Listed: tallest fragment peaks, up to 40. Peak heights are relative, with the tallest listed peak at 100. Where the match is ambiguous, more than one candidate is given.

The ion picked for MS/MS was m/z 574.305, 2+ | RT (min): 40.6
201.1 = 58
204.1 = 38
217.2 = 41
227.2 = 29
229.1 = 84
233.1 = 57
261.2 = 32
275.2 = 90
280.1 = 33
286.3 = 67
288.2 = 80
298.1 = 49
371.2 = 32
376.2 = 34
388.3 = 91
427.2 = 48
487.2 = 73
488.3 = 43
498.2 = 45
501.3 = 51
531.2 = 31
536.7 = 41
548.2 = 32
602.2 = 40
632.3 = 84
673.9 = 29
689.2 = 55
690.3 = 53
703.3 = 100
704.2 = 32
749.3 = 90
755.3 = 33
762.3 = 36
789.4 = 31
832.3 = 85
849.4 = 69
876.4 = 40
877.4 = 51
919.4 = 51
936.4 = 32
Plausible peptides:
1) ESVEAMIIAGK (0.99)
Molecular formula: C49H86N12O17S
Monoisotopic mass: 1146.5955 Da
Share of listed intensity explained: 38%
Source protein: Hydroxyethylthiazole kinase (thiM, P39593)
Organism: Bacillus subtilis
Observed mass: 1146.595 Da
Order not fixed by the main ion series: E1-S2, G10-K11
Ions assigned:
y2: 204.1
b2: 217.2
y3: 275.2
a3: 288.2
b3-H2O: 298.1
y4: 388.3
b4-H2O: 427.2
y5: 501.3
y6: 632.3
y7: 703.3
y7 M+1: 704.2
y8: 832.3

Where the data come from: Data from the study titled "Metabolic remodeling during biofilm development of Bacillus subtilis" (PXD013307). Source species: Bacillus subtilis subsp. subtilis NCIB 3610 = ATCC 6051 = DSM 10. The sample: strain: NCIB 3610; material: pellicle biofilm cells; time: 32 h. The protein sample was treated with trypsin for digestion. Fragmentation was done with HCD. MS2 resolution: low (0.5 m/z tolerance).